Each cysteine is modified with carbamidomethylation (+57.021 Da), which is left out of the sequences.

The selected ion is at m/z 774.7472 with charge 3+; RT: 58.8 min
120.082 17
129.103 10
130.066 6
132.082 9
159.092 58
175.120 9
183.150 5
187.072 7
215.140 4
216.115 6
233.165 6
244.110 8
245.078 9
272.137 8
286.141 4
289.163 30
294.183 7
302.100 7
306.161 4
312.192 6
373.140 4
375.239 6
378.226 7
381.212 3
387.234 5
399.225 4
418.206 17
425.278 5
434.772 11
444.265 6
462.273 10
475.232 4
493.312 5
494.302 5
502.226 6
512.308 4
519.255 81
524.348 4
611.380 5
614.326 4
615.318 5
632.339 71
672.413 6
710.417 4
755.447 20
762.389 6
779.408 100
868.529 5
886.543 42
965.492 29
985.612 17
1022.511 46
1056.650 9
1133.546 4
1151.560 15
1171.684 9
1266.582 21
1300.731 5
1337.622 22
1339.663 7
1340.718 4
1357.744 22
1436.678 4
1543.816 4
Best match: KFVSPLTLVADEGWFITENR
P(correct): 99%
Chemical formula: C108H164N26O31
Precursor mass error: +6.1 ppm
Intensity explained: 92%
Taxon: Homo sapiens
Observed mass: 2321.220 Da
Identified fragments: 175.120: y1, 289.163: y2, 418.206: y3, 519.255: y4, 632.339: y5, 779.408: y6, 965.492: y7, 1022.511: y8, 1151.560: y9, 1266.582: y10, 1337.622: y11, 1436.678: y12, 375.239: b3, 462.273: b4, 672.413: b6, 387.234: b7++, 886.543: b8, 985.612: b9, 493.312: b9++, 1056.650: b10, 1171.684: b11, 1300.731: b12, 1357.744: b13, 1543.816: b14, 272.137: y2-NH3, 502.226: y4-NH3, 614.326: y5-H2O, 615.318: y5-NH3, 762.389: y6-NH3, 1133.546: y9-H2O, 444.265: b4-H2O, 755.447: b7-H2O, 378.226: b7-H2O++, 868.529: b8-H2O, 434.772: b8-H2O++, 1340.718: b13-NH3, 187.072: internal AD, 215.140: internal LT, 216.115: internal GW-CO, 244.110: internal GW, 245.078: internal DE, 286.141: internal VAD, 294.183: internal PLT-H2O, 302.100: internal DEG, 312.192: internal PLT, 373.140: internal ADEG, 399.225: internal SPLT, 425.278: internal PLTL, 524.348: internal PLTLV, 120.082: F immonium, 159.092: W immonium

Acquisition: This sample is of Homo sapiens origin. The fragmentation method was HCD.